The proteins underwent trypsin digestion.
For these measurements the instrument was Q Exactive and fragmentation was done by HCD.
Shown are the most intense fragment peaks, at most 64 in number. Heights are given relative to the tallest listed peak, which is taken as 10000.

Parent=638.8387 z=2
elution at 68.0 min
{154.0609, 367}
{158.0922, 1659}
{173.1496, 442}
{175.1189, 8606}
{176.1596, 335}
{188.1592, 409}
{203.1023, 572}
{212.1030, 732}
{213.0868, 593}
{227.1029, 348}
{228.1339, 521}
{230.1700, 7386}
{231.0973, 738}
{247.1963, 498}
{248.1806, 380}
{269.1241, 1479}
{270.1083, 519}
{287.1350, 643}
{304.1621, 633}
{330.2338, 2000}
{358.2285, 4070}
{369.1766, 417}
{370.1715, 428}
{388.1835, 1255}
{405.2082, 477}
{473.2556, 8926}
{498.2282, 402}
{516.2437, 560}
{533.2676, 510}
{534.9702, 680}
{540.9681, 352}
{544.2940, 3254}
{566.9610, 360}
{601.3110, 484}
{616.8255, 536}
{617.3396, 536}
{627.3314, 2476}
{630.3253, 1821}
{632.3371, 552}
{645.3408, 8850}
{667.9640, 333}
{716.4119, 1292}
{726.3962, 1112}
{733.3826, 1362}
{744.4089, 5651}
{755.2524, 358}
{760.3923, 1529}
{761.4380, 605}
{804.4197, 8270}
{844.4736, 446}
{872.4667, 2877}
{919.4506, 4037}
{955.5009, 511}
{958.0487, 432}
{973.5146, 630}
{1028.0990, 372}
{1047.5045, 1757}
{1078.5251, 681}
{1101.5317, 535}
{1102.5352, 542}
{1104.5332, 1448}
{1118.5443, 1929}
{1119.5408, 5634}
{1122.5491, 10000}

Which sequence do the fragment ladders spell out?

The precursor ion (m/z 638.8387, charge 2+) has a neutral mass of 1275.663 Da.

y ladder, read from the C-terminal end, beginning with water plus a proton (19.018):
y1 175.1189: +156.1011 = R
y2 304.1621: +129.0432 = E
y3 405.2082: +101.0461 = T
y4 533.2676: +128.0594 = Q
y5 632.3371: +99.0695 = V
y6 733.3826: +101.0455 = T
y7 804.4197: +71.0371 = A
y8 919.4506: +115.0309 = D
Intact peptide (MH+) less the final y ion: 357.22 = Q with the terminal +229.16

Reading from the N-terminal end, the b series starts at a proton (1.007):
b1 358.2285: +357.2212 = Q with the terminal +229.16
b2 473.2556: +115.0271 = D
b3 544.2940: +71.0384 = A
b4 645.3408: +101.0468 = T
b5 744.4089: +99.0681 = V
b6 872.4667: +128.0578 = Q
b7 973.5146: +101.0479 = T
What is left from the last b ion to MH+ less water: 285.14 = a gap that fits E + R, or V + W (order open)

The matching peptide is [+229.1629]-QDATVQTER; 1275.662 Da is its calculated mass.

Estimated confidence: secure, 99%
Matched peaks:
y1-NH3	158.0922
y1	175.1189
internal TE-CO	203.1023
internal TE-H2O	213.0868
internal VQ	228.1339
whole tag	230.1700
internal TE	231.0973
y2-NH3	287.1350
y2	304.1621
a1	330.2338
b1	358.2285
y3-NH3	388.1835
y3	405.2082
b2	473.2556
y4-NH3	516.2437
y4	533.2676
b3	544.2940
b4-H2O	627.3314
p-NH3^2	630.3253
y5	632.3371
b4	645.3408
a5	716.4119
b5-H2O	726.3962
y6	733.3826
b5	744.4089
y7	804.4197
a6	844.4736
b6	872.4667
y8	919.4506
b7-H2O	955.5009
b7	973.5146